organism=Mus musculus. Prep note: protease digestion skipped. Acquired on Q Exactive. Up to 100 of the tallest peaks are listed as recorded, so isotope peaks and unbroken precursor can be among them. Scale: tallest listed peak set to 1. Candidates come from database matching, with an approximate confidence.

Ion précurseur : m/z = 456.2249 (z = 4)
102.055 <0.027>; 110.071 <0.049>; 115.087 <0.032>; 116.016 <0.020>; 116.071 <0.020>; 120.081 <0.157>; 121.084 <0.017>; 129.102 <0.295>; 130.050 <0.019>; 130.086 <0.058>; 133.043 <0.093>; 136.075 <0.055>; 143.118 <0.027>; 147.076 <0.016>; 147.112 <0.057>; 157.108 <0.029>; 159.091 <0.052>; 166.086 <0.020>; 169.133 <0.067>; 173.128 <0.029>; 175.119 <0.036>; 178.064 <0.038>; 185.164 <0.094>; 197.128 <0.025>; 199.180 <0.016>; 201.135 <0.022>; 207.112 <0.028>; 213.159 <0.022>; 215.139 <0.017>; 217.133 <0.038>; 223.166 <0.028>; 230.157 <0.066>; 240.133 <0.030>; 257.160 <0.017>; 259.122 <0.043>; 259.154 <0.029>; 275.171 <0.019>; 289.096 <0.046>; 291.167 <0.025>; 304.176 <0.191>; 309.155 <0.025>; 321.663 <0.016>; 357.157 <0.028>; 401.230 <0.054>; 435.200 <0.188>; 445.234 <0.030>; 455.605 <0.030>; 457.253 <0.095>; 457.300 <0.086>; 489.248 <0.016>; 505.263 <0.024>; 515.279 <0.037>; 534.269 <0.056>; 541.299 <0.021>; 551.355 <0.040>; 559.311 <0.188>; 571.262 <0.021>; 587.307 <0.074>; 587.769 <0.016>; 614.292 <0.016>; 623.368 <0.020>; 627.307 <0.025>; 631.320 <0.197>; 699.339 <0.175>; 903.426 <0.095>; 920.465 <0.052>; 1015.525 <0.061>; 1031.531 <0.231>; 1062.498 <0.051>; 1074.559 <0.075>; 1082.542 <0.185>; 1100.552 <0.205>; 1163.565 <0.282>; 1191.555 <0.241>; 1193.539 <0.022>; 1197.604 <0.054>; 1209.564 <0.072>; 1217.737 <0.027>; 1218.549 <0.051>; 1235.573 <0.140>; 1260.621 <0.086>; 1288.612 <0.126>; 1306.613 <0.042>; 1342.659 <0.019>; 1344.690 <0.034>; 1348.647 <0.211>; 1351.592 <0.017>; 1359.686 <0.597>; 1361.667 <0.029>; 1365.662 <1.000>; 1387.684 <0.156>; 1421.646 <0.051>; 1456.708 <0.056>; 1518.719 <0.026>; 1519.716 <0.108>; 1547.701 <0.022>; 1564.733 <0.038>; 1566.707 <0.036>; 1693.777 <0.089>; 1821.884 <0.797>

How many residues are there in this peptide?
13 amino acid residues.

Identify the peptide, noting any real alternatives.
RFPWC(+57.02)RKC(+57.02)PVC(+57.02)QK, 0.99

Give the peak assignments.
120.081  immonium F
121.084  immonium F isotope
129.102  y(1)-H2O
130.086  y(1)-NH3
133.043  immonium C(cam)
147.112  y(1)
159.091  immonium W
257.160  y(2)-H2O
259.122  y(4)-NH3++
275.171  y(2)
304.176  b(2)
357.157  internal C(+57.02)PV
401.230  b(3)
435.200  y(3)
445.234  internal C(+57.02)RK
534.269  y(4)
559.311  a(4)
587.307  b(4)
587.769  b(8)-NH3++
614.292  y(5)-NH3
631.320  y(5)
1031.531  b(7)
1163.565  a(8)
1191.555  b(8)
1218.549  y(9)-NH3
1235.573  y(9)
1260.621  a(9)
1288.612  b(9)
1359.686  a(10)
1387.684  b(10)
1421.646  y(10)
1518.719  y(11)
1519.716  a(11)
1547.701  b(11)
1821.884  parent

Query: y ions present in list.
y1, y2, y3, y4, y5, y9, y10 and y11.

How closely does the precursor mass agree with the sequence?
The deviation from the calculated m/z of 456.2260 is -2.4 ppm.

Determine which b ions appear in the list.
b2, b3, b4, b7, b8, b9, b10 and b11.